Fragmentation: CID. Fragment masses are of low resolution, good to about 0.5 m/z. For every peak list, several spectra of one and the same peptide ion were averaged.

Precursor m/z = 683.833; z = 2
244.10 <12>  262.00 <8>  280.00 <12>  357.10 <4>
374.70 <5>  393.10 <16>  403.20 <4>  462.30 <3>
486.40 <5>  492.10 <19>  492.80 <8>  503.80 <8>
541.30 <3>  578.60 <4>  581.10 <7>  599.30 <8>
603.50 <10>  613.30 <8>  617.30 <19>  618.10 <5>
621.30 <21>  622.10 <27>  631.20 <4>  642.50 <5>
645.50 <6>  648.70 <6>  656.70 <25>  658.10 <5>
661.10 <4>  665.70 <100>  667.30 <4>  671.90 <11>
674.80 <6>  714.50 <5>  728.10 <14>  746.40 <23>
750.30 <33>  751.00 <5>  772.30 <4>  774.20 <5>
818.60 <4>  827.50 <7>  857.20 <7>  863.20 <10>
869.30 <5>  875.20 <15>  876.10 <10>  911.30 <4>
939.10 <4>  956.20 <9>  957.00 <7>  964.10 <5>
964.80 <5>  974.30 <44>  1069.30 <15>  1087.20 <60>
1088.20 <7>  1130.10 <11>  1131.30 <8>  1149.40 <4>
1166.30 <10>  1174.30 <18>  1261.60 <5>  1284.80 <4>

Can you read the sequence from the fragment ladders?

The 2+ precursor at m/z 683.833 corresponds to a neutral mass of 1365.651 Da.

Series: y; read from: C-terminus; start: water plus a proton (19.018):
y(n) 280.00: +260.98 = a gap consistent with F + N, or M(+15.99) + N
y(n) 393.10: +113.10 = L/I
y(n) 492.10: +99.00 = V
y(n) 621.30: +129.20 = E
y(n) 750.30: +129.00 = E
y(n) 863.20: +112.90 = L/I
y(n) 1166.30: +303.10 = a gap consistent with F + R, or M(+15.99) + R
Subtracting the last y ion from MH+: 200.36 = a gap consistent with A + E, or C + P, or L/I + S, or T + V

From the N-terminus, the b series, with one proton (1.007) as its origin:
b(n) 403.20: +402.19 = a stretch that the mass alone does not identify
b(n) 503.80: +100.60 = T
b(n) 617.30: +113.50 = L/I
b(n) 746.40: +129.10 = E
b(n) 875.20: +128.80 = E
b(n) 974.30: +99.10 = V
b(n) 1087.20: +112.90 = L/I
b(n) 1174.30: +87.10 = S
Whole peptide (MH+, less water) minus the last b ion: 174.35 = a gap consistent with A + C, or S + S

Joining the ladders at b 403.20 and y 1166.30: 201.83 = a gap consistent with A + M, or C + V, or D + S, or T + T

Partial sequence: (200.36 Da)(201.83 Da)TLEEVLS(174.35 Da). Mass does not tell L from I, so L stands for either.

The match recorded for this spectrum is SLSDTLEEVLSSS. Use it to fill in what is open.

200.36 = SL (calculated 200.116)
201.83 = SD (calculated 202.059)
174.35 = SS (calculated 174.064)
Total: 1365.651 Da calculated, 1365.651 Da from the precursor.

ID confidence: 0.99
Annotation: [(262.00, "y3-H2O+"), (280.00, "y3+"), (393.10, "y4+"), (403.20, "b4+"), (492.10, "y5+"), (503.80, "b5+"), (599.30, "b6-H2O+"), (617.30, "b6+"), (621.30, "y6+"), (674.80, "p-H2O++"), (728.10, "b7-H2O+"), (746.40, "b7+"), (750.30, "y7+"), (857.20, "b8-H2O+"), (863.20, "y8+"), (875.20, "b8+"), (876.10, "b8+ M+1"), (956.20, "b9-H2O+"), (974.30, "b9+"), (1069.30, "b10-H2O+"), (1087.20, "b10+"), (1088.20, "b10+ M+1"), (1166.30, "y11+"), (1174.30, "b11+")]